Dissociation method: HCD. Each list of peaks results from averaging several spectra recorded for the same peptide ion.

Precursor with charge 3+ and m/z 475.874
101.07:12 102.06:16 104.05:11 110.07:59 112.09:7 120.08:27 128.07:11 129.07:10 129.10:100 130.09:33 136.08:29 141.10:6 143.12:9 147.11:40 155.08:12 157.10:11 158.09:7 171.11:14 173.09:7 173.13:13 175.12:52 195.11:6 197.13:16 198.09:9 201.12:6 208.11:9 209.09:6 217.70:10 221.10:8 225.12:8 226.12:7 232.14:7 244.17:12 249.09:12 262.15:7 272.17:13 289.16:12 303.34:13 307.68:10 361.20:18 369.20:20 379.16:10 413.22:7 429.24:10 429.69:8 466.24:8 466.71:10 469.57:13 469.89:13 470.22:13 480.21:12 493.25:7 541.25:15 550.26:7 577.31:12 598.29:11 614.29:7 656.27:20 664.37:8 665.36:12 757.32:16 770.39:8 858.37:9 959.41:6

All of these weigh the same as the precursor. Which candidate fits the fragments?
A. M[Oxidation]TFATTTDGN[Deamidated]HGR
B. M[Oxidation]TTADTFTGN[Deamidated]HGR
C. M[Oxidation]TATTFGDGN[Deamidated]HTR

M[Oxidation]TFATTTDGN[Deamidated]HGR, candidate A. b and y ions that find a matching peak: 12 for A, 5 for B and 5 for C.

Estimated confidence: very strong
Labelled peaks:
110.07,imm(H)
175.12,y(1)
120.08,imm(F)
656.27,y(6)
369.20,y(3)
757.32,y(7)
541.25,y(5)
480.21,y(9)(2+)
249.09,b(2)
104.05,imm(M)
379.16,y(7)(2+)
858.37,y(8)
221.10,a(2)
429.69,y(8)(2+)
112.09,imm(R-NH3)
232.14,y(2)
158.09,y(1)-NH3
959.41,y(9)